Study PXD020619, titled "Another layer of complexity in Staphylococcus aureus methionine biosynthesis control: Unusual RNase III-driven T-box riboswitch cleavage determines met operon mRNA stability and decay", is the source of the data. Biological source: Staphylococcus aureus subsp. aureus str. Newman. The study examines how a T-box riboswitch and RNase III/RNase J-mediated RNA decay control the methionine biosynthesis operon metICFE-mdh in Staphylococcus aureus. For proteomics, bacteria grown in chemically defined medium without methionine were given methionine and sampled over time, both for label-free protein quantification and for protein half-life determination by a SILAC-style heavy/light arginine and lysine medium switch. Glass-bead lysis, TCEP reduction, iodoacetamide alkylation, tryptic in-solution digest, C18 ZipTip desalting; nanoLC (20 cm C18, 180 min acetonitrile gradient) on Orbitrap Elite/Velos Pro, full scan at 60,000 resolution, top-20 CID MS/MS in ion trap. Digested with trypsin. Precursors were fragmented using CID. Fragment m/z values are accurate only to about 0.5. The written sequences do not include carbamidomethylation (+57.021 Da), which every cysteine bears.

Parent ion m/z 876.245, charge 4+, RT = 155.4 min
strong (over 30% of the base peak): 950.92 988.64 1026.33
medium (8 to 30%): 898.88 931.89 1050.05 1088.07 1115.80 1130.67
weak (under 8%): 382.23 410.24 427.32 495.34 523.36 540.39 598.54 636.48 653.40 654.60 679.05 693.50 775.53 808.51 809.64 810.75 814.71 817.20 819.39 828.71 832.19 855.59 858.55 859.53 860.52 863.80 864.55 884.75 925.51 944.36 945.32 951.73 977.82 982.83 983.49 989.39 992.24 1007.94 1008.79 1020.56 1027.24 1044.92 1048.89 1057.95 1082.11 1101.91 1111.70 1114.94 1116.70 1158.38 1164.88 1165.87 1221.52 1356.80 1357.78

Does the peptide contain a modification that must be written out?
None to report.

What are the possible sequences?
LGANAILGVSIAVARAAADLLGQPLYKYLGGFNGK
Match probability: 99%
Competing matches: n/a

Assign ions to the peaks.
{"410.24": "b5-NH3", "523.36": "b6-NH3", "540.39": "b6", "636.48": "b7-NH3", "679.05": "y12^2+", "855.59": "y8", "884.75": "y16^2+", "898.88": "y26^3+", "931.89": "y27^3+ or b28-H2O^3+", "950.92": "y28^3+", "988.64": "y29^3+", "1026.33": "y30^3+", "1050.05": "y31^3+", "1088.07": "y32^3+", "1130.67": "y34^3+"}